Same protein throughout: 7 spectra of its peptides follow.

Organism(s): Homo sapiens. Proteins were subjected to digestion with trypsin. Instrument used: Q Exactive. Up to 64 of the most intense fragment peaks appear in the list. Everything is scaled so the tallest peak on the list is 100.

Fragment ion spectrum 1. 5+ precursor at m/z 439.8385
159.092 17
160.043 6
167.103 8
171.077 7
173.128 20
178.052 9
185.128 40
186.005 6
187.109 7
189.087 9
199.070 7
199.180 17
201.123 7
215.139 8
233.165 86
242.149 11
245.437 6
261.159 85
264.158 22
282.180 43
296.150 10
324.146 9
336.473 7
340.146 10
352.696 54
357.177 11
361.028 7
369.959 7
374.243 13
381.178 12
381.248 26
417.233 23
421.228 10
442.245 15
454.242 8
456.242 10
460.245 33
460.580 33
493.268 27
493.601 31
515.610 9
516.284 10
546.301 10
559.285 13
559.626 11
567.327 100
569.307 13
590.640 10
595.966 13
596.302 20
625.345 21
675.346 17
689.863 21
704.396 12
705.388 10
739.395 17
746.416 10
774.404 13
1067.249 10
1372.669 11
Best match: FLLQDTVELR(+10)EHHWVPR(+10)
Confidence: 99%
Labelled peaks:
* 185.128 = y1 +R(+10)
* 282.180 = y2 +P
* 381.248 = y3 +V
* 567.327 = y4 +W
* 352.696 = y5(2+) +H
* 421.228 = y6(2+) +H
* 625.345 = y9(2+) +LR(+10)E
* 417.233 = y9(3+)
* 689.863 = y10(2+) +E
* 460.245 = y10(3+)
* 739.395 = y11(2+) +V
* 493.268 = y11(3+)
* 261.159 = b2 +FL
* 374.243 = b3 +L
* 233.165 = a2
* 173.128 = TV-28 internal
* 201.123 = TV internal
* 242.149 = LQ internal
* 296.150 = HW-28 internal
* 324.146 = HW internal
* 357.177 = LQD internal
* 546.301 = LR(+10)EH internal
* 159.092 = W immonium
* 460.580 = y10(3+) 13C
* 493.601 = y11(3+) 13C

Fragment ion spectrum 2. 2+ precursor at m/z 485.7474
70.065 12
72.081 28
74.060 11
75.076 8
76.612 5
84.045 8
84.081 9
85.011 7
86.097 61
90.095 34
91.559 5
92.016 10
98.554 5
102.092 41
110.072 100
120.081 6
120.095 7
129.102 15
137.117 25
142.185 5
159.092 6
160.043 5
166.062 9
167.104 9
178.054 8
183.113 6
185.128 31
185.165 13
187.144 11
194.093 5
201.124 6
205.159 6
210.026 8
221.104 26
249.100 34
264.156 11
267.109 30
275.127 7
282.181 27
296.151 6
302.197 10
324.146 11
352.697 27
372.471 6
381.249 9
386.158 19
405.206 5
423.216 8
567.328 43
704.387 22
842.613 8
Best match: EHHWVPR(+10)
Confidence: 99%
Labelled peaks:
* 185.128 = y1 +R(+10)
* 282.181 = y2 +P
* 381.249 = y3 +V
* 567.328 = y4 +W
* 704.387 = y5 +H
* 352.697 = y5(2+)
* 267.109 = b2 +EH
* 249.100 = b2-18
* 386.158 = b3-18
* 275.127 = HH internal
* 296.151 = HW-28 internal
* 324.146 = HW internal
* 423.216 = HWV internal
* 70.065 = P immonium
* 72.081 = V immonium
* 84.045 = E-18 immonium
* 110.072 = H immonium
* 159.092 = W immonium

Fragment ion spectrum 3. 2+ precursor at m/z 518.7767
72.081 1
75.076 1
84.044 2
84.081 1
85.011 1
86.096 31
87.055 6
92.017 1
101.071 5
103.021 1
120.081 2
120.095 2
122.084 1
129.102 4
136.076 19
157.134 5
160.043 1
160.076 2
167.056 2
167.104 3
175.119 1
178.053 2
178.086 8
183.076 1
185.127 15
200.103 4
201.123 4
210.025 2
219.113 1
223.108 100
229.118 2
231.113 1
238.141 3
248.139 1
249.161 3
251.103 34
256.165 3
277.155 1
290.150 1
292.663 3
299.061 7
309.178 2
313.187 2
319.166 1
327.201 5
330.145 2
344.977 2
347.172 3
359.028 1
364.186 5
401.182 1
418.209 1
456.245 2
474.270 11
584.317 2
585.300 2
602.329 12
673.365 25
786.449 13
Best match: SYLAQFAAR(+10)
Confidence: 99%
Labelled peaks:
* 185.127 = y1 +R(+10)
* 256.165 = y2 +A
* 327.201 = y3 +A
* 474.270 = y4 +F
* 602.329 = y5 +Q
* 673.365 = y6 +A
* 786.449 = y7 +L
* 251.103 = b2 +SY
* 364.186 = b3 +L
* 585.300 = y5-17
* 223.108 = a2
* 200.103 = AQ internal
* 219.113 = FA internal
* 249.161 = YL-28 internal
* 277.155 = YL internal
* 290.150 = FAA internal
* 313.187 = LAQ internal
* 347.172 = AQF internal
* 418.209 = AQFA internal
* 84.044 = Q-17 immonium
* 86.096 = L/I immonium
* 101.071 = Q immonium
* 120.081 = F immonium
* 136.076 = Y immonium

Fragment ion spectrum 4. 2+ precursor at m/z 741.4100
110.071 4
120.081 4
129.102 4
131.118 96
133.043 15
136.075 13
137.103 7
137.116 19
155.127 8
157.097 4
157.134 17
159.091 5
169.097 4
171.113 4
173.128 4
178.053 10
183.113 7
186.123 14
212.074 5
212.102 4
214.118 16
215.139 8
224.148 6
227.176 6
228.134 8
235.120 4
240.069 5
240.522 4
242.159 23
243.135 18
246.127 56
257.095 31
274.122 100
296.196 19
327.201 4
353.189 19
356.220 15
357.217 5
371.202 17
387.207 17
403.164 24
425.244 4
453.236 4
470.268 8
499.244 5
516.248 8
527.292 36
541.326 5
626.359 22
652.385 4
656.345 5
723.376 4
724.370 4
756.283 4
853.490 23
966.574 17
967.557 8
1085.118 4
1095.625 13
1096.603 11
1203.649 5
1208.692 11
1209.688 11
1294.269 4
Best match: LC(cam)LELLNVGVESK(+8)
Confidence: 99%
Labelled peaks:
* 155.127 = y1 +K(+8)
* 242.159 = y2 +S
* 371.202 = y3 +E
* 470.268 = y4 +V
* 527.292 = y5 +G
* 626.359 = y6 +V
* 853.490 = y8 +LN
* 966.574 = y9 +L
* 1095.625 = y10 +E
* 1208.692 = y11 +L
* 274.122 = b2 +LC(cam)
* 387.207 = b3 +L
* 516.248 = b4 +E
* 137.116 = y1-18
* 224.148 = y2-18
* 353.189 = y3-18
* 723.376 = y7-17
* 246.127 = a2
* 129.102 = VG-28 internal
* 157.097 = VG internal
* 186.123 = NV-28 internal
* 214.118 = NV internal
* 215.139 = LE-28 internal
* 227.176 = LL internal
* 228.134 = LN internal
* 243.135 = LE internal
* 327.201 = LNV internal
* 356.220 = LEL internal
* 403.164 = C(cam)LE internal
* 133.043 = C(cam) immonium
* 1209.688 = y11 13C

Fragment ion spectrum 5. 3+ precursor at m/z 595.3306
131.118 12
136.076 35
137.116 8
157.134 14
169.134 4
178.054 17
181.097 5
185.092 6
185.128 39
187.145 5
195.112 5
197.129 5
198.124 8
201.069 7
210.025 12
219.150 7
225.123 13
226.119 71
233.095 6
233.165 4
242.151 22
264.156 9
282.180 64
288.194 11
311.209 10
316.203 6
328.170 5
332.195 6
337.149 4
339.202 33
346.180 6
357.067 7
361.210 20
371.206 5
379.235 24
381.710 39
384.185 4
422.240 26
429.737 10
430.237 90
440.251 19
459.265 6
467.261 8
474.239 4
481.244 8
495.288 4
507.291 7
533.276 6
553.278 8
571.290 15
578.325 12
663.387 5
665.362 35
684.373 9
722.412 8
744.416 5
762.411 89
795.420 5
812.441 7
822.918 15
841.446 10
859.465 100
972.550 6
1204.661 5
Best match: LQPQITMIPPSAQPPR(+10)
Confidence: 99%
Labelled peaks:
* 185.128 = y1 +R(+10)
* 282.180 = y2 +P
* 379.235 = y3 +P
* 507.291 = y4 +Q
* 578.325 = y5 +A
* 665.362 = y6 +S
* 762.411 = y7 +P
* 381.710 = y7(2+)
* 859.465 = y8 +P
* 430.237 = y8(2+)
* 972.550 = y9 +I
* 242.151 = b2 +LQ
* 339.202 = b3 +P
* 467.261 = b4 +Q
* 812.441 = b7 +ITM
* 841.446 = y8-18
* 225.123 = b2-17
* 663.387 = b6-18
* 311.209 = a3
* 185.092 = PS internal
* 195.112 = PP internal
* 198.124 = QP-28 internal
* 226.119 = QP internal
* 233.095 = TM internal
* 328.170 = ITM-18 internal
* 346.180 = ITM internal
* 384.185 = PSAQ internal
* 440.251 = PQIT internal
* 459.265 = ITMI internal
* 474.239 = QITM internal
* 481.244 = PPSAQ internal
* 571.290 = PQITM internal
* 684.373 = PQITMI internal

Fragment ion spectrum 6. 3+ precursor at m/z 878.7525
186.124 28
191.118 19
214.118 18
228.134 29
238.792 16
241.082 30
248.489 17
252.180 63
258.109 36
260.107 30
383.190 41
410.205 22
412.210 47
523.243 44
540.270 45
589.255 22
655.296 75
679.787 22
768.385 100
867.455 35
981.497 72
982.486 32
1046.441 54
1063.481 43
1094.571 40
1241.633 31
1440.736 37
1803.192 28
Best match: QEGIATSDNFMQAFLNVLDQC(cam)PK(+8)
Confidence: 99%
Labelled peaks:
* 252.180 = y2 +PK(+8)
* 412.210 = y3 +C(cam)
* 540.270 = y4 +Q
* 655.296 = y5 +D
* 768.385 = y6 +L
* 867.455 = y7 +V
* 981.497 = y8 +N
* 1094.571 = y9 +L
* 1241.633 = y10 +F
* 1440.736 = y12 +QA
* 258.109 = b2 +QE
* 1063.481 = b10
* 523.243 = y4-17
* 241.082 = b2-17
* 410.205 = b4-18
* 1046.441 = b10-17
* 186.124 = NV-28 internal
* 214.118 = NV internal
* 228.134 = LN internal
* 260.107 = MQ internal

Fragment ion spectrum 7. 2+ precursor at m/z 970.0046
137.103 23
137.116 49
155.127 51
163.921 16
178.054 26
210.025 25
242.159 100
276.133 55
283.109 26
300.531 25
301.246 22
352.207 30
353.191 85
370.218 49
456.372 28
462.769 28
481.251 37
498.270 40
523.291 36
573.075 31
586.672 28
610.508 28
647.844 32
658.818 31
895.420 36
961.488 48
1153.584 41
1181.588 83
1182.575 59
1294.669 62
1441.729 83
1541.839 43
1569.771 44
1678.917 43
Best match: LQDR(+10)EWLTELFQQSK(+8)
Confidence: 99%
Labelled peaks:
* 155.127 = y1 +K(+8)
* 242.159 = y2 +S
* 370.218 = y3 +Q
* 498.270 = y4 +Q
* 523.291 = b4
* 1181.588 = b9
* 1294.669 = b10 +L
* 647.844 = b10(2+)
* 1441.729 = b11 +F
* 1569.771 = b12 +Q
* 137.116 = y1-18
* 352.207 = y3-18
* 353.191 = y3-17
* 481.251 = y4-17
* 1153.584 = a9
* 961.488 = precursor-17(2+)
* 276.133 = FQ internal

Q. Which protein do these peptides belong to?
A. Eukaryotic translation initiation factor 4 gamma 2 (EIF4G2, P78344).

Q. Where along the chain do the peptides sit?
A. LCLELLNVGVESK (96-108), FLLQDTVELREHHWVPR (296-312), EHHWVPR (306-312), LQPQITMIPPSAQPPR (490-505), QEGIATSDNFMQAFLNVLDQCPK (609-631), SYLAQFAAR (641-649), LQDREWLTELFQQSK (684-698).

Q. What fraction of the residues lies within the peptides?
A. They cover 10% of the protein, 93 of its 907 residues.